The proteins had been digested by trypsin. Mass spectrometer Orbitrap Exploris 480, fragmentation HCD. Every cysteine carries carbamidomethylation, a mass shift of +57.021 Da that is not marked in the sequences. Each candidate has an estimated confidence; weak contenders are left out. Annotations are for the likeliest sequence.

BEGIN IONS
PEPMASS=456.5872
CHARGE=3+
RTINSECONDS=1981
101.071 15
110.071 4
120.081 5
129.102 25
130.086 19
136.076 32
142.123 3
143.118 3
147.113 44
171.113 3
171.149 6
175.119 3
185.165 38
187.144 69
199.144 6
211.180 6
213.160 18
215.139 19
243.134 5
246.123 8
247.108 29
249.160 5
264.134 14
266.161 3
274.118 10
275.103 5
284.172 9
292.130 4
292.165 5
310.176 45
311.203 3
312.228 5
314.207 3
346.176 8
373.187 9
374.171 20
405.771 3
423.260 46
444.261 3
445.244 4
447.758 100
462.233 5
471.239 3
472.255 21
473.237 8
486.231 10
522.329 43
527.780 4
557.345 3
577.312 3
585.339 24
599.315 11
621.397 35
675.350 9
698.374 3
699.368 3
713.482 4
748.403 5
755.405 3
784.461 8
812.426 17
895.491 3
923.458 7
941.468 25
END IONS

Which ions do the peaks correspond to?
mz,ion
147.113,y1 +K
284.172,y2 +H
486.231,y4 +SD
599.315,y5 +I
755.405,y7 +GV
812.426,y8 +G
941.468,y9 +E
471.239,y9++
527.780,y10++ +I
577.312,y11++ +V
215.139,b2 +TI
314.207,b3 +V
129.102,y1-H2O
130.086,y1-NH3
266.161,y2-H2O
923.458,y9-H2O
462.233,y9-H2O++
187.144,a2
110.071,immonium H

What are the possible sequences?
TIVIEGGVISDHK
Match probability: 99%
Lower-ranked matches: none found

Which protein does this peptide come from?
Pyruvate kinase (pyk, A0ABY3H3K5, Streptomyces albidoflavus), residues 142 to 154.